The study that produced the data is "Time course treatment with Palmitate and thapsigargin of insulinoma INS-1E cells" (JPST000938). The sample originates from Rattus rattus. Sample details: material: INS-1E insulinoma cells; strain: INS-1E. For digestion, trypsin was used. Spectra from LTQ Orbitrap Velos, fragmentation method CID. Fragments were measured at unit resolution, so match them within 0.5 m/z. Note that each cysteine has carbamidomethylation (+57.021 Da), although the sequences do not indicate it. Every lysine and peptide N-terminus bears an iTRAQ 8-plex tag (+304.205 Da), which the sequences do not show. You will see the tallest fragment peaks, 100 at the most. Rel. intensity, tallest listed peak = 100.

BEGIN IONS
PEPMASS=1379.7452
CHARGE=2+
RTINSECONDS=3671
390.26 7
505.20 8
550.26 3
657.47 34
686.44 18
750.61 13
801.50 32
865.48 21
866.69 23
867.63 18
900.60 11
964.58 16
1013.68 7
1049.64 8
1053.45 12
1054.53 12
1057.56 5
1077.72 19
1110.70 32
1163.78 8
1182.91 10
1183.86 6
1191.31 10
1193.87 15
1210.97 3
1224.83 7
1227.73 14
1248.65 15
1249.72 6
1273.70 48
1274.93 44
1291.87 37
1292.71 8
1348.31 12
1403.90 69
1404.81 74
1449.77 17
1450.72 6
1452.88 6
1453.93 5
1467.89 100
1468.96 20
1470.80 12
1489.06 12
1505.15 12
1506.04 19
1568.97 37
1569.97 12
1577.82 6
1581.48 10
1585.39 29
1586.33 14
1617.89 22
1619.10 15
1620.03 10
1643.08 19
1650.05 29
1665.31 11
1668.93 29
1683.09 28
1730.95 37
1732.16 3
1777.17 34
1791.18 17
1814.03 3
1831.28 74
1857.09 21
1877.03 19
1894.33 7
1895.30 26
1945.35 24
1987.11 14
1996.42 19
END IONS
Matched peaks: 657.47 y6+; 750.61 b4+; 865.48 b5+; 964.58 b6+; 1049.64 a7+; 1077.72 b7+; 1110.70 y11+; 1273.70 b9-H2O+; 1291.87 b9+; 1292.71 b9+ isotope; 1449.77 y14-H2O+; 1450.72 y14-H2O+ isotope; 1467.89 y14+; 1468.96 y14+ isotope; 1568.97 y15+; 1569.97 y15+ isotope; 1857.09 b15-NH3+; 1894.33 y18+; 1987.11 b16+
Top hit: AM(+15.99)NLDVLLTPM(+15.99)LGPALDLNTPGR
Certainty: 90%
Alternatives: none in contention
Precursor mass error: +1.7 ppm
Cleavages seen: 9 of 22
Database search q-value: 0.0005
Protein match: Fatty-acid amide hydrolase 1 (Faah, P97612)
Residues: 464-486
Observed mass: 2757.476 Da